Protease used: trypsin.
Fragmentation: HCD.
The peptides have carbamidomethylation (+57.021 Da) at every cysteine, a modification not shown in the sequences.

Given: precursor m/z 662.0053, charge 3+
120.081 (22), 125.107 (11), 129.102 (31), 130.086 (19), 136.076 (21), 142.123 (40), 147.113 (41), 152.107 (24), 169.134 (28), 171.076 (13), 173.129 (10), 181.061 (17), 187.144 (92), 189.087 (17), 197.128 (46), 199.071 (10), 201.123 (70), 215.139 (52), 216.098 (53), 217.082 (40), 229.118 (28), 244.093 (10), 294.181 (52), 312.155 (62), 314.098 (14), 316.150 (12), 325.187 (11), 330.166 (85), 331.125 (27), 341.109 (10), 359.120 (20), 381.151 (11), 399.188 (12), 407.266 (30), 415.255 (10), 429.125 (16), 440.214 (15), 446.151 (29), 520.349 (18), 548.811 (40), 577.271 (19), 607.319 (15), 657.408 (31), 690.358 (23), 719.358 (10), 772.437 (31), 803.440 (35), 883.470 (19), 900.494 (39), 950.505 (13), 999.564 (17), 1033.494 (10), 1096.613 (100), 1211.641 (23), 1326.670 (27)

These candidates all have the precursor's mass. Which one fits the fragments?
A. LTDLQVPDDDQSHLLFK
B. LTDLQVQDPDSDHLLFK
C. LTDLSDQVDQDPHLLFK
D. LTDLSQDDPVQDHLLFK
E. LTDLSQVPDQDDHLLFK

D
The b and y ion matches total 7 for A, 8 for B, 8 for C, 14 for D and 9 for E.

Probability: 99%
What each peak is: Imm-F (120.081); y1-H2O (129.102); y1-NH3 (130.086); y1 (147.113); internal LS-CO (173.129); a2 (187.144); internal TD-CO (189.087); b2-H2O (197.128); internal TD-H2O (199.071); internal LS (201.123); b2 (215.139); internal SQ (216.098); internal TD (217.082); internal DL (229.118); internal QD (244.093); y2 (294.181); b3-H2O (312.155); internal DLS (316.150); internal PVQ (325.187); b3 (330.166); internal SQD (331.125); internal QDD (359.120); internal QDH (381.151); y3 (407.266); internal DPVQ (440.214); internal SQDD (446.151); y4 (520.349); y9++ (548.811); internal PVQDH (577.271); y5 (657.408); internal PVQDHL (690.358); y12-NH3++ (719.358); y6 (772.437); y7-NH3 (883.470); y7 (900.494); y8 (999.564); y9 (1096.613); y10 (1211.641); y11 (1326.670)